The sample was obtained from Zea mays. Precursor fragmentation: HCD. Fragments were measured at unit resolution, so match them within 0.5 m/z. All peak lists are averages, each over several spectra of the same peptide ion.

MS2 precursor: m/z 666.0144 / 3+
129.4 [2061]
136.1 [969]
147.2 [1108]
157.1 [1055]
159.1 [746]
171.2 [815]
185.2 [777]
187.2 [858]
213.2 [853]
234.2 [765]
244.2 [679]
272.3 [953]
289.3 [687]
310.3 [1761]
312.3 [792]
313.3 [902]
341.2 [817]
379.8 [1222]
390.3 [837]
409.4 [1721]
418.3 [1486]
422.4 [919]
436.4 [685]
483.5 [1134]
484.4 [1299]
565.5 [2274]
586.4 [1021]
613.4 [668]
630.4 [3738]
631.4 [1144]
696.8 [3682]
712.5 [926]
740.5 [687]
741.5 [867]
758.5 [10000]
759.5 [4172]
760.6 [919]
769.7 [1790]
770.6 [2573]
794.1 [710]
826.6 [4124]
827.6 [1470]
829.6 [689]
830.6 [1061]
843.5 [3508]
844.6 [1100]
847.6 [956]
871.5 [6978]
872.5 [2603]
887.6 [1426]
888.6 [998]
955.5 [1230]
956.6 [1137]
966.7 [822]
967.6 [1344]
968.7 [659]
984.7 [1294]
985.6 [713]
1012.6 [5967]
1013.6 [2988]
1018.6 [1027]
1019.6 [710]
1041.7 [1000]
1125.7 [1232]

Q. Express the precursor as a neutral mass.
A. In daltons, 1995.021, from (m/z − 1.00728) × 3.

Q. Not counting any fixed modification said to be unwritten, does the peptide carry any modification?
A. No reportable modification.

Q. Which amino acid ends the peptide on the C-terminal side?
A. It is lysine (K).

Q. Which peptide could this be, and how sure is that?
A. NFRPDQILGEGGFGVVYK (0.99)

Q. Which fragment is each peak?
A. 136.1 [Y immonium], 147.2 [y1], 234.2 [a2], 244.2 [b2-H2O], 310.3 [y2], 379.8 [b6(2+)], 390.3 [a3], 409.4 [y3], 418.3 [b3], 436.4 [b7(2+)], 565.5 [y5], 613.4 [b5-NH3], 630.4 [b5], 631.4 [b5+i], 712.5 [y6], 740.5 [b6-H2O], 741.5 [y14(2+) or b6-NH3], 758.5 [b6], 759.5 [b6+i], 826.6 [y8], 827.6 [y8+i], 843.5 [a7 or b16(2+)], 871.5 [b7], 872.5 [b7+i], 955.5 [y9], 966.7 [b8-H2O], 967.6 [b8-NH3], 968.7 [b8-NH3+i], 984.7 [b8], 985.6 [b8+i], 1012.6 [y10], 1013.6 [y10+i], 1041.7 [b9], 1125.7 [y11]

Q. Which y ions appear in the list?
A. y1, y2, y3, y5, y6, y8, y9, y10 and y11.

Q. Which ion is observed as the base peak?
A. That's b6 at m/z 758.5, in other words the first 6 residues (NFRPDQ), charge 1+.

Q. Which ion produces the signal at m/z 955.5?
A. The ion y9 gives the peak at m/z 955.5; it corresponds to the last 9 residues (EGGFGVVYK), charge 1+.

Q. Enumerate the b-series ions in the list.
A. b3, b5, b6, b7, b8 and b9.